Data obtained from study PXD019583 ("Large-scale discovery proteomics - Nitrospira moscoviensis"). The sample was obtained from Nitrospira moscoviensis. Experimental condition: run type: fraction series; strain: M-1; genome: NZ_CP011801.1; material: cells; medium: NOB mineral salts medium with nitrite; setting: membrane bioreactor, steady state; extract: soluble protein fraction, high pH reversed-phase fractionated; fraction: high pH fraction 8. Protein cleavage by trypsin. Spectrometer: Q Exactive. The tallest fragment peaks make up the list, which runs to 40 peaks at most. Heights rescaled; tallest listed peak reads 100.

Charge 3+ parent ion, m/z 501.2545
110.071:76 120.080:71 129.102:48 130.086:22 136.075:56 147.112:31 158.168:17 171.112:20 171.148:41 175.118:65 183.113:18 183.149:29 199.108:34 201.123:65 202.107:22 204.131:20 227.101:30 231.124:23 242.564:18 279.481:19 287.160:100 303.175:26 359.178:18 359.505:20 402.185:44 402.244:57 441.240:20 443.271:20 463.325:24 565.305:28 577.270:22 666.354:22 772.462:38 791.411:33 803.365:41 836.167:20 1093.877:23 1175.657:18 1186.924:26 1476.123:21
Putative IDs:
1. [-17.0265]-QKHPTFNTYVQR (0.90)
Modified residues: cyclisation to pyroglutamate on the N-terminus | Formula: C68H100N20O19 | Intensity explained: 31% | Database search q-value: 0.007 | Protein match: Putative Murein hydrolase EnvC (NITMOv2_3559, A0A0K2GG90) | Residues: 282-293 | Order not shown by the fragments: Q1-N7
Ions assigned:
110.071 76 imm. H
120.080 71 imm. F
129.102 48 unassigned
130.086 22 unassigned
136.075 56 imm. Y
147.112 31 unassigned
158.168 17 unassigned
171.112 20 unassigned
171.148 41 unassigned
175.118 65 y1+
183.113 18 unassigned
183.149 29 unassigned
199.108 34 unassigned
201.123 65 unassigned
202.107 22 unassigned
204.131 20 unassigned
227.101 30 unassigned
231.124 23 unassigned
242.564 18 unassigned
279.481 19 unassigned
287.160 100 unassigned
303.175 26 y2+
359.178 18 b3-H2O+
359.505 20 unassigned
402.185 44 unassigned
402.244 57 y3+
441.240 20 unassigned
443.271 20 unassigned
463.325 24 unassigned
565.305 28 y4+
577.270 22 unassigned
666.354 22 y5+
772.462 38 unassigned
791.411 33 unassigned
803.365 41 unassigned
836.167 20 unassigned
1093.877 23 unassigned
1175.657 18 unassigned
1186.924 26 unassigned
1476.123 21 unassigned